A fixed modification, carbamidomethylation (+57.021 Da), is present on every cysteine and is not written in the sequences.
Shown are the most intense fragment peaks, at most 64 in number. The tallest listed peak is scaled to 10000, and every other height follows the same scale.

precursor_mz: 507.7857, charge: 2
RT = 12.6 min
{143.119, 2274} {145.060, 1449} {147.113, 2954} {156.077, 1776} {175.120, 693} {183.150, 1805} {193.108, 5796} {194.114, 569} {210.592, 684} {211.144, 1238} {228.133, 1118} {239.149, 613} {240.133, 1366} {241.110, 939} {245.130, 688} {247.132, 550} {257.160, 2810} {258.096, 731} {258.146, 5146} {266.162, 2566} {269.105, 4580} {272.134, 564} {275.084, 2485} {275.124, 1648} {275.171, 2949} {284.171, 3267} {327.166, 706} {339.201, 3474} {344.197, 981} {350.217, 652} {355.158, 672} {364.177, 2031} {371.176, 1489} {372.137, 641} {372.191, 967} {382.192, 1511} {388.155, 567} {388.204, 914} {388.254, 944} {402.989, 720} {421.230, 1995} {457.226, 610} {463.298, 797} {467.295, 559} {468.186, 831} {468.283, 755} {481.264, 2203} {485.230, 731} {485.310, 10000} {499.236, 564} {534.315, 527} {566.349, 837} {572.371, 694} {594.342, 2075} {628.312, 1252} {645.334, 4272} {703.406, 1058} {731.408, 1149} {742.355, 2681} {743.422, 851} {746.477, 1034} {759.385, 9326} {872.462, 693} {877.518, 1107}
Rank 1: HMIVIHHK
Conf.: 99%
Monoisotopic mass: 1013.5593 Da
Precursor mass error: -2.4 ppm
Intensity explained: 27%
Backbone bonds with an ion: 7 of 7
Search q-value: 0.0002
Protein's organism: Homo sapiens
Observed mass: 1013.557 Da
Ions assigned: 269.105 -> b2; 284.171 -> y2; 147.113 -> y1; 266.162 -> y2-H2O; 481.264 -> b4; 594.342 -> b5; 364.177 -> b3-H2O; 421.230 -> y3; 382.192 -> b3; 731.408 -> b6; 877.518 -> y7; 703.406 -> a6; 746.477 -> y6; 241.110 -> a2; 566.349 -> a5; 350.217 -> VIH internal; 534.315 -> y4

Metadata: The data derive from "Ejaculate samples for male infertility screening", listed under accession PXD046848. The biological material was derived from Homo sapiens. Digestion protease: trypsin. Instrument | Q Exactive HF.